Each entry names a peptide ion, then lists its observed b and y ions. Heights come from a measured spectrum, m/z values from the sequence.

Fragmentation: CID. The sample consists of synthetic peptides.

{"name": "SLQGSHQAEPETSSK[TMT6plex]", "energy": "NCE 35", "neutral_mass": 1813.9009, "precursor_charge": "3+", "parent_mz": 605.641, "mass": [1164.53,938.43,877.48,809.39,807.90,780.43,743.87,738.35,720.32,715.36,676.81,671.84,651.39,633.29,610.29,582.77,550.34,539.28,518.25,503.77,473.24,469.72,463.31,439.25,405.20,390.72,386.20,376.28,329.18,326.20,275.67,201.12], "rel_int": [0.05,0.99,0.09,0.13,0.08,0.09,0.15,0.08,0.23,0.01,0.42,0.02,0.30,0.57,0.03,0.46,0.48,0.18,0.06,0.08,0.03,0.14,0.50,1.00,0.06,0.02,0.02,0.33,0.03,0.03,0.03,0.01], "ion": ["b11+","b9+","y6+","b8+","y13++","y5+","y12++","b7+","b14++","y11++","b13++","y10++","y4+","b12++","b6+","b11++","y3+","y8++","b10++","y7++","b5+","b9++","y2+","y6++","b8++","y5++","b4+","y1+","b3+","y4++","y3++","b2+"]}

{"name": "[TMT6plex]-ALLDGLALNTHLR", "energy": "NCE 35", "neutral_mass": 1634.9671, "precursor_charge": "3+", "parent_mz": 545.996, "mass": [1211.72,1110.67,996.63,883.55,824.47,812.51,753.44,731.43,699.42,674.89,642.40,640.35,555.31,527.38,526.31,497.79,469.28,425.26,414.29,412.74,377.22,320.68,288.20,263.66,213.13,175.12], "rel_int": [0.01,0.02,0.07,0.67,0.45,0.48,0.62,0.22,1.00,0.26,0.31,0.92,0.03,0.20,0.37,0.40,0.06,0.20,0.09,0.42,0.28,0.09,0.13,0.04,0.01,0.05], "ion": ["b10+","b9+","b8+","b7+","y7+","b6+","y6+","b12++","b5+","b11++","b4+","y5+","y10++","b3+","y4+","y9++","y8++","y3+","b2+","y7++","y6++","y5++","y2+","y4++","y3++","y1+"]}

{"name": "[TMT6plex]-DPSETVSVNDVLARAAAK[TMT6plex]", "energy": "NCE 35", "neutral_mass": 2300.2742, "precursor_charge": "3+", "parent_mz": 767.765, "mass": [1485.76,1443.85,1372.68,1356.82,1273.61,1257.75,1158.58,1143.70,1044.54,1028.68,979.05,963.51,945.47,930.52,929.61,927.99,892.47,887.01,858.44,856.95,822.49,816.53,771.96,745.49,722.43,678.91,658.32,629.38,589.39,572.36,529.28,518.35,514.84,465.31,447.31,442.25,408.77,376.28,373.25,345.20], "rel_int": [0.01,0.04,0.02,0.01,0.22,0.04,0.02,0.02,0.03,0.09,1.00,0.09,0.05,0.06,0.07,0.07,0.03,0.04,0.14,0.06,0.16,0.03,0.03,0.02,0.08,0.04,0.12,0.04,0.18,0.02,0.03,0.10,0.91,0.03,0.09,0.01,0.01,0.08,0.01,0.42], "ion": ["b12+","y12+","b11+","y11+","b10+","y10+","b9+","y9+","b8+","y8+","y17++","b17++","b7+","y16++","y7+","b16++","b15++","y15++","b6+","b14++","y14++","y6+","y13++","y5+","y12++","y11++","b4+","y10++","y4+","y9++","b3+","y3+","y8++","y7++","y2+","b2+","y6++","y1+","y5++","b1+"]}

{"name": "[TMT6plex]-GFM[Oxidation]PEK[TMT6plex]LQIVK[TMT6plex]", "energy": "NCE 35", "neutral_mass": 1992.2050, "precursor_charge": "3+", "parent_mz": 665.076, "mass": [759.94,716.49,706.97,703.40,593.92,588.43,475.34,376.28], "rel_int": [0.50,0.50,0.50,1.00,1.00,0.50,0.50,0.50], "ion": ["b9++","y4+","y8++","b8++","y6++","y3+","y2+","y1+"]}

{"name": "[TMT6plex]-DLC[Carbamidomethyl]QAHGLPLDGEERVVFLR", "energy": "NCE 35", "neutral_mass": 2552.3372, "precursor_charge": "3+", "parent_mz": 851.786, "mass": [1449.74,1190.12,1133.58,1124.57,1104.62,1060.04,1048.54,1011.49,1010.51,968.52,960.98,954.47,904.49,868.98,818.40,817.41,800.45,789.51,771.94,746.37,725.37,715.39,633.41,618.31,562.79,552.81,534.34,506.25,477.74,459.78,458.28,395.26,345.20], "rel_int": [0.37,0.32,0.16,0.16,0.32,0.11,0.11,0.11,0.05,0.11,0.11,0.11,0.16,0.11,0.21,0.37,0.26,0.16,0.11,0.21,0.05,0.16,0.16,0.11,0.11,1.00,0.05,0.26,0.11,0.37,0.05,0.16,0.11], "ion": ["b11+","b19++","b18++","b8+","y9+","b17++","y18++","b7+","b16++","y17++","b15++","b6+","y16++","y15++","b13++","b5+","y14++","y6+","y13++","b4+","b11++","y12++","y5+","b3+","b8++","y9++","y4+","b7++","b6++","y7++","b2+","y6++","b1+"]}

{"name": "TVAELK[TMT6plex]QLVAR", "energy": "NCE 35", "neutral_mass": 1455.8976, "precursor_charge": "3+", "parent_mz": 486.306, "mass": [678.43,641.90,628.90,606.38,593.38,586.37,556.85,528.86,514.29,500.31,472.32,458.31,436.28,401.20,345.22,272.16,246.16,229.66,201.12,175.12,173.12], "rel_int": [0.01,0.09,1.00,0.04,0.10,0.17,0.22,0.09,0.02,0.05,0.30,0.11,0.18,0.05,0.19,0.02,0.04,0.03,0.11,0.06,0.11], "ion": ["y10++","b10++","y9++","b9++","y8++","y5+","b8++","y7++","b5+","b7++","y6++","y4+","b6++","b4+","y3+","b3+","y2+","y4++","b2+","y1+","y3++"]}